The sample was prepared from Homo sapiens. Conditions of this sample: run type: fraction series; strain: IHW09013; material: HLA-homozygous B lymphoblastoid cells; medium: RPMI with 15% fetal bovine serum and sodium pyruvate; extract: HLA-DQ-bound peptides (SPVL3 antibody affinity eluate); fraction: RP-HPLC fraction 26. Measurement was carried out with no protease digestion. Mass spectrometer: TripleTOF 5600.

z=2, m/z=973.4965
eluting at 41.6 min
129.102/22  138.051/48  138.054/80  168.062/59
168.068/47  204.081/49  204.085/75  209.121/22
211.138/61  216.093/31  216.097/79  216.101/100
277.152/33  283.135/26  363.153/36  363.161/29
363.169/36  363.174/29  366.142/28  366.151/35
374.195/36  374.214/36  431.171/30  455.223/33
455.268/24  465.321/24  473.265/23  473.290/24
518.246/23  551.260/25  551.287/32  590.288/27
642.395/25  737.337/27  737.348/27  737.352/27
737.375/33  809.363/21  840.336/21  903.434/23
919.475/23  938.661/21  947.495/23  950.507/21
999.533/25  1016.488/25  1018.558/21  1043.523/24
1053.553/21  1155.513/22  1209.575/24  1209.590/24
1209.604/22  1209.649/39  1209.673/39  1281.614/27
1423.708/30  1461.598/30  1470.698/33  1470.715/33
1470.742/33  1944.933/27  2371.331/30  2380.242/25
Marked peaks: b2 at 216.097, b10 at 1209.649, b3 at 363.169, y12 at 1470.715, b5 at 590.288, y6 at 737.348, b6 at 737.352, y5 at 551.260, b8 at 947.495, y10 at 1209.604
Candidates:
* SQFINFPIYVWSSKTE (99%)
Calculated mass: 1944.9622 Da
Precursor mass error: +8.4 ppm
Explained intensity: 16%
Bond coverage: 8 of 15
From protein: Endoplasmin (HSP90B1, P14625)
Order taken from the database: S1-Q2, P7-I8, Y9-V10, S12-E16